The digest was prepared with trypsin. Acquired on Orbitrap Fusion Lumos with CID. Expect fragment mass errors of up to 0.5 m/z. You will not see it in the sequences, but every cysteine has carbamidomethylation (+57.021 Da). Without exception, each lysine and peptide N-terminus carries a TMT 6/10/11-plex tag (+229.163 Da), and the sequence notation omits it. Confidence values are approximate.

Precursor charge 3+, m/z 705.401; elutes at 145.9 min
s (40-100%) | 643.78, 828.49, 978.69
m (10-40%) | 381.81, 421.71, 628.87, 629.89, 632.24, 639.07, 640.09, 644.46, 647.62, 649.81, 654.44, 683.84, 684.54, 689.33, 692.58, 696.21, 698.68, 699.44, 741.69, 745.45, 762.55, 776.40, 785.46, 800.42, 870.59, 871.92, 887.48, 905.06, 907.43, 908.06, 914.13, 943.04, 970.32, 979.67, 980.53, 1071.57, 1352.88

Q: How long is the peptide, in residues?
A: Number of residues: 19.

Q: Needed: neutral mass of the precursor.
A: 2113.181 Da, found by subtracting 1.00728 from the m/z and multiplying the difference by 3.

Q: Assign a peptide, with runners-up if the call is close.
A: AFSARPLAGGEPVSLGSLR
Probability: 99%

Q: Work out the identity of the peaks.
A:
mz,ion
632.24,y6
828.49,y8
1071.57,y11
1352.88,y14
907.43,y18++
762.55,b5
381.81,b5++
643.78,b11++
692.58,b12++
785.46,b14++
870.59,b16++
914.13,b17++
745.45,b5-NH3
776.40,b14-H2O++
905.06,b17-H2O++
699.44,parent-H2O+++

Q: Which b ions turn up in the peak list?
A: b5, b11, b12, b14, b16 and b17.

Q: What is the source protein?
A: Glutathione peroxidase 1 (Gpx1, P04041), residues 16 to 34.